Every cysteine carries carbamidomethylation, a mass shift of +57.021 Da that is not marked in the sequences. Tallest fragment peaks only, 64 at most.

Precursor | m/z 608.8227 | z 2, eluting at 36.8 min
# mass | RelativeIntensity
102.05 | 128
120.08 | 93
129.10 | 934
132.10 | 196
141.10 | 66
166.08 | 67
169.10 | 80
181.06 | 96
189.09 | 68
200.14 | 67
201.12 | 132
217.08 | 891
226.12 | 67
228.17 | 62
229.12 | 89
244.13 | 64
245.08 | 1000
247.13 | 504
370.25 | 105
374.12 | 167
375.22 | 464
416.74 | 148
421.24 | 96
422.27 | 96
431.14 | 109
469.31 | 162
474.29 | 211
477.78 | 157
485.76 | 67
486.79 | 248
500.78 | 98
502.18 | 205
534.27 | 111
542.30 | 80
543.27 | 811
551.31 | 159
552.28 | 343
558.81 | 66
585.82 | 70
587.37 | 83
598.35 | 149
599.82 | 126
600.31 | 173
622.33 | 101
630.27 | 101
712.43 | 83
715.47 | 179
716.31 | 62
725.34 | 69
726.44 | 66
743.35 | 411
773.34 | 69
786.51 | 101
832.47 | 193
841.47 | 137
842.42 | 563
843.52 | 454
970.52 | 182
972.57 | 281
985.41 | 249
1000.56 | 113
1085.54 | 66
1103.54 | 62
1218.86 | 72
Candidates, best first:
- DEEGAKIVKDL: good
PTMs: none
Chemical formula: C52H89N13O20
Calculated mass: 1215.6347 Da
Matched intensity: 68%
Backbone bonds with an ion: 10 of 10
Neutral mass: 1215.631 Da
Order not shown by the fragments: none
Peak annotations:
  245.08 b(2)
  217.08 a(2)
  543.27 b(10)^2
  842.42 b(8)
  247.13 y(2)
  375.22 y(3)
  843.52 y(8)
  743.35 b(7)
  972.57 y(9)
  486.79 y(9)^2
  474.29 y(4)
  502.18 b(5)
  132.10 y(1)
  970.52 b(9)
  715.47 y(6)
  600.31 precursor-NH3^2
  374.12 b(3)
  551.31 y(10)^2
  477.78 y(9)-H2O^2
  102.05 imm(E)
  599.82 precursor-H2O^2
  534.27 b(10)-H2O^2
  431.14 b(4)
  370.25 internal GAKI
  630.27 b(6)
  786.51 y(7)
  422.27 y(8)^2
  229.12 y(2)-H2O
  587.37 y(5)
  725.34 b(7)-H2O
  200.14 internal AK
  485.76 b(9)^2
  1085.54 b(10)
  244.13 internal KD
  228.17 internal VK

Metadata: Source species: Homo sapiens. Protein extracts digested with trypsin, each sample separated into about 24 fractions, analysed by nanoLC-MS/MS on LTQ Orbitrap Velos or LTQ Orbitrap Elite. The experiment used HCD for fragmentation.